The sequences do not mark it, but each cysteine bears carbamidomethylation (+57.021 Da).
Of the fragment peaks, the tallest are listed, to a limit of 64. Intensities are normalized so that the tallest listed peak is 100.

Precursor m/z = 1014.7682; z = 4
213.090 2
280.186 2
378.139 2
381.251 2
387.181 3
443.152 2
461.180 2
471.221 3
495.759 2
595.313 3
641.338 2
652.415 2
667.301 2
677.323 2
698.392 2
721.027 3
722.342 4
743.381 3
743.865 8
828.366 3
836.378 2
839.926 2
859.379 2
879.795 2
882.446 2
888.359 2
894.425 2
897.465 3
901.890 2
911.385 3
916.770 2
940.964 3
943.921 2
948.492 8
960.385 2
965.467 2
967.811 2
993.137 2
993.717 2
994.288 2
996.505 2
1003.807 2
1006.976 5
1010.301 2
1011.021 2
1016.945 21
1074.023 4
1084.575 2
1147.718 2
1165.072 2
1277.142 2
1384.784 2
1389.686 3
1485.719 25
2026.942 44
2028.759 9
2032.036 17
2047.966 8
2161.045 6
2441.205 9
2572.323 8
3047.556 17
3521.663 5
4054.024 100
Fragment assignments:
495.759: y8²⁺
1485.719: y13
743.381: y13²⁺
948.492: y17²⁺
213.090: b2
722.342: b7
2047.966: b19
2161.045: b20
721.027: b20³⁺
996.505: y18-NH3²⁺
2441.205: b23-NH3
1277.142: b24-H2O²⁺
Suggested sequence: DPLHTSAPEEFHTSVLQASIPSLLPPSVDVETCEKPK
Probability: 0.60

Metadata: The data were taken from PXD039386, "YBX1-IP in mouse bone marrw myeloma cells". The sample was prepared from Mus musculus. Sample conditions: material: bone marrow myeloma cells; treatment: immunoprecipitation with anti-YBX1 antibody; extract: YBX1 immunoprecipitate, in-gel trypsin digest. The enzyme used for digestion was trypsin. Spectra were acquired by CID fragmentation; the instrument was Q Exactive HF.